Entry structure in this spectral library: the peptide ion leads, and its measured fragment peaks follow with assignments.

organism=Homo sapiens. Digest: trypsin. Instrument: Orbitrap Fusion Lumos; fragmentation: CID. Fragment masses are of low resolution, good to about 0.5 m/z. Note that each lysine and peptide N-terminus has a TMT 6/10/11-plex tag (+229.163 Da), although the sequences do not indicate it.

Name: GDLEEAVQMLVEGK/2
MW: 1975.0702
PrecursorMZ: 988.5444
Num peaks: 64
304.89 20
402.16 59 b2
414.27 16
432.14 15
433.32 84 y2
489.25 20
515.26 23 b3
544.24 16 y3-H2O
562.24 59 y3
616.12 20
644.10 22
661.30 50 y4
665.52 17
693.23 27
697.24 15
745.43 27
773.37 54 b5
774.35 55 y5
794.33 16
844.26 77 b6
845.09 35 b6 13C
905.47 74 y6
915.40 20 a7
925.62 22
929.43 21
943.39 82 b7
944.53 21 b7 13C
950.56 22
956.53 19
979.40 16 precursor-H2O^2
1015.63 19
1016.54 56 y7-NH3
1020.72 29
1033.60 49 y7
1034.70 21 y7 13C
1066.09 15
1071.51 100 b8
1114.98 20
1132.53 55 y8
1153.61 16
1170.62 17
1191.72 22
1202.52 64 b9
1203.50 95 y9
1206.51 17
1223.11 17
1225.34 19
1229.55 15
1298.04 18
1315.61 55 b10
1316.41 29
1332.70 47 y10
1373.00 18
1414.74 94 b11
1415.65 26 b11 13C
1461.73 35 y11
1543.72 74 b12
1544.61 18 b12 13C
1574.73 69 y12
1575.73 15 y12 13C
1819.83 21
1820.93 35
1821.87 58
1822.61 22
Estimated confidence: 99%